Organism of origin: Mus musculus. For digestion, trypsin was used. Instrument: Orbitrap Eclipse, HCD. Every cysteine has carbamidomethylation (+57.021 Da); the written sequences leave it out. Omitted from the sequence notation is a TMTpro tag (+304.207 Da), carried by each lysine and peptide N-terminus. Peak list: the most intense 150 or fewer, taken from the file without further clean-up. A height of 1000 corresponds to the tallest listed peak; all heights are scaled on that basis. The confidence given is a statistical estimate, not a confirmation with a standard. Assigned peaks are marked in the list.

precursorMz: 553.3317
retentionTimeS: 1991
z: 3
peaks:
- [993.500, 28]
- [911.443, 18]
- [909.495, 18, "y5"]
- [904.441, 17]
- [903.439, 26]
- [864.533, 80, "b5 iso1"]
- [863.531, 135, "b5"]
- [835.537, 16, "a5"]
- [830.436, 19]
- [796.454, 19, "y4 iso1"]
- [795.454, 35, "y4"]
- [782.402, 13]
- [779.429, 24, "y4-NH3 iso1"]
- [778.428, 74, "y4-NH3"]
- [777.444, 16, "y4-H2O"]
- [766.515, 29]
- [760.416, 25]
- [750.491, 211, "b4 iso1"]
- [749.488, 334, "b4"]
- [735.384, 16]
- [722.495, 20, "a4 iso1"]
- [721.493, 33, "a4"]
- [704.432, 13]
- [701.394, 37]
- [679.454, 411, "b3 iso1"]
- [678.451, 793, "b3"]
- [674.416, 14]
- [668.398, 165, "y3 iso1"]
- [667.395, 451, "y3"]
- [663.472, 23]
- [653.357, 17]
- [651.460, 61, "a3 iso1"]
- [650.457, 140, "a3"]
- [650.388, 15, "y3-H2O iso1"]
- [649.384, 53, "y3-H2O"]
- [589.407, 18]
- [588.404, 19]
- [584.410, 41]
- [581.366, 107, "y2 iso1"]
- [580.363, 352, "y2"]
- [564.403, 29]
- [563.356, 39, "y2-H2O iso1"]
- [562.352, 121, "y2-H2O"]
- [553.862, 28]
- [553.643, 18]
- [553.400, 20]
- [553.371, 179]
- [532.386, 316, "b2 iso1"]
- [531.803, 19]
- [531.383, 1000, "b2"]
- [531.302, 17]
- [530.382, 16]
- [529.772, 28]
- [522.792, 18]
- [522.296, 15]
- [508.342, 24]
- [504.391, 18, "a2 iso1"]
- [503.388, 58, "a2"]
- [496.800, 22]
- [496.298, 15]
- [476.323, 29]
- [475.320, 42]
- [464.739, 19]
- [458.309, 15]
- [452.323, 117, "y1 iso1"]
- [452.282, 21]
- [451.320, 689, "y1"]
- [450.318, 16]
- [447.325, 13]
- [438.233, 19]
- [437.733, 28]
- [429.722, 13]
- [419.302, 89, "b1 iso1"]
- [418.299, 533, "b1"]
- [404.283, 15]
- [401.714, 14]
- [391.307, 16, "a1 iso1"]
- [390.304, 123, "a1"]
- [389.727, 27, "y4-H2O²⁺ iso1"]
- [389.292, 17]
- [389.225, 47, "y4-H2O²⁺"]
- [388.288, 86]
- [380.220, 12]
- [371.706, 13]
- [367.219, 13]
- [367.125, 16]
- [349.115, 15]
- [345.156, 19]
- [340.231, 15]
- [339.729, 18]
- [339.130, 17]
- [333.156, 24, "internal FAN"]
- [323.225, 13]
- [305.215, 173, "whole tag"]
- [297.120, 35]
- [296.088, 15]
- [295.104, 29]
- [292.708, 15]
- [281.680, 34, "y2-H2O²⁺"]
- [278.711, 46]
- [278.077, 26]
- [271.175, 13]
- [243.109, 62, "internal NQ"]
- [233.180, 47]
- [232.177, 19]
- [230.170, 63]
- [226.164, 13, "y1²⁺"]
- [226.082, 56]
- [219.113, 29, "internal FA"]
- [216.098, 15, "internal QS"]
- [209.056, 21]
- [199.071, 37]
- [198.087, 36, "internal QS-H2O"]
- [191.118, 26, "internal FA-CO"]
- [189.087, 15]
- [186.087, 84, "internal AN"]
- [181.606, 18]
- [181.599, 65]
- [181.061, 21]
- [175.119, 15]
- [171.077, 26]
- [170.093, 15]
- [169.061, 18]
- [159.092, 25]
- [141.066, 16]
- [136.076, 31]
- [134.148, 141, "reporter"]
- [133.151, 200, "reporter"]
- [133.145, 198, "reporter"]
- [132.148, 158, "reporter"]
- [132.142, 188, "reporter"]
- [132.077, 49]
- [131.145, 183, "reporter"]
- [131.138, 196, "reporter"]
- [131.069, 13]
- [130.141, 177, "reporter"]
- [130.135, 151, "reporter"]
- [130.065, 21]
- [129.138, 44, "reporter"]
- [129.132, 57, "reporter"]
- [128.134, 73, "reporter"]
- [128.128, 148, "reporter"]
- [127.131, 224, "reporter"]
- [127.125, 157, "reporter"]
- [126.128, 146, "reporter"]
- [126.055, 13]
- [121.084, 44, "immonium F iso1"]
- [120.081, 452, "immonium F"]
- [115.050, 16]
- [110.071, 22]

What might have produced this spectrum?
LLFANQSEK 99%

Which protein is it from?
NADH-cytochrome b5 reductase 3 (Cyb5r3, Q9DCN2), residues 206 to 214.